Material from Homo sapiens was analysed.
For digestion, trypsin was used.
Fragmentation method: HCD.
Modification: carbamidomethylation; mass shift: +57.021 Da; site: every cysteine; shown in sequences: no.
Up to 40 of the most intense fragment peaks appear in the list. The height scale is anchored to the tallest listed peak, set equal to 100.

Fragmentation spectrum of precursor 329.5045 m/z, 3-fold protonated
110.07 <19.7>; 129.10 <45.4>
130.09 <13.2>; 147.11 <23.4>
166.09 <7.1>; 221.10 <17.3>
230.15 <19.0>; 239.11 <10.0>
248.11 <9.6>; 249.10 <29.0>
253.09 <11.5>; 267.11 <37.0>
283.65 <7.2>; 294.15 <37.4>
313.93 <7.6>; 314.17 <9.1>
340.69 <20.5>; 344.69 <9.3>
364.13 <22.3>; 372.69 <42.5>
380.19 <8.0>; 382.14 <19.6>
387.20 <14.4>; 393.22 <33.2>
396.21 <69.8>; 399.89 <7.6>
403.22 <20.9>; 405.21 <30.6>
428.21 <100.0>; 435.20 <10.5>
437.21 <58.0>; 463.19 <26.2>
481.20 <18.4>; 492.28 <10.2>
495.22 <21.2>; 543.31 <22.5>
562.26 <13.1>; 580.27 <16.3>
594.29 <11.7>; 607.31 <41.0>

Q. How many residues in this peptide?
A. Peptide length = 8 residues.

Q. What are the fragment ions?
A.
147.11,y_1 +K
294.15,y_2 +M(+15.99)
393.22,y_3 +V
492.28,y_4 +V
607.31,y_5 +D
372.69,y_6^2 +H
437.21,y_7^2 +E
380.19,b_3 +IEH
495.22,b_4 +D
248.11,b_4^2
594.29,b_5 +V
129.10,y_1-H2O
130.09,y_1-NH3
230.15,y_2-CH4SO
543.31,y_5-CH4SO
340.69,y_6-CH4SO^2
405.21,y_7-CH4SO^2
428.21,y_7-H2O^2
239.11,internal-EH-CO
249.10,internal-EH-H2O
253.09,internal-HD
267.11,internal-EH
364.13,internal-EHD-H2O
382.14,internal-EHD
481.20,internal-EHDV
110.07,H immonium

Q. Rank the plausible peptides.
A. IEHDVVM(+15.99)K - 99%

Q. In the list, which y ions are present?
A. y1, y2, y3, y4, y5, y6 and y7.

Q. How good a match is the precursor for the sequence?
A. Referenced to the computed m/z of 329.5040, the error is +1.4 ppm.

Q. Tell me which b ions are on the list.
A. b3, b4 and b5.

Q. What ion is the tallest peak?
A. m/z 428.21: y_7-H2O^2, the last 7 residues (EHDVVMK), charge 2+ after loss of water.